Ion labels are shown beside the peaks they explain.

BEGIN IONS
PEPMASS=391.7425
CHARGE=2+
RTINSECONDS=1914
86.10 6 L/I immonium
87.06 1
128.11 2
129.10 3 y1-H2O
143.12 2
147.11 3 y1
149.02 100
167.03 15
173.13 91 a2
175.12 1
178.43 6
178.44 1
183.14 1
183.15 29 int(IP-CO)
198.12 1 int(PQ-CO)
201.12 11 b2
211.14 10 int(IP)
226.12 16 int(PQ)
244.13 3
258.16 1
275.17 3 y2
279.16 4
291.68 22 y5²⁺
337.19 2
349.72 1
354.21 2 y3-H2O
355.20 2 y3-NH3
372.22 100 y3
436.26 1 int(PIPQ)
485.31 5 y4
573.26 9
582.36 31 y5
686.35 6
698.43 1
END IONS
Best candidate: SIPIPQK
Probability: 0.99
Alternative assignments: none close
Mods: none | Elemental formula: C36H63N9O10 | Calculated mass: 781.4698 Da | Precursor mass error: +0.8 ppm | Backbone bonds with an ion: 5 of 6 | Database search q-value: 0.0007 | Neutral mass: 781.470 Da | Stretches of unproven order: S1-I2

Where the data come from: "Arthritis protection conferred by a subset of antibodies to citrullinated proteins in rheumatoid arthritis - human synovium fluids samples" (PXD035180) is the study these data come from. This sample is of Homo sapiens origin. Sample conditions: material: synovial fluid, immunoprecipitated; clinical group: rheumatoid arthritis. The digest was prepared with trypsin. Mass spectrometer Orbitrap Fusion Lumos, fragmentation HCD.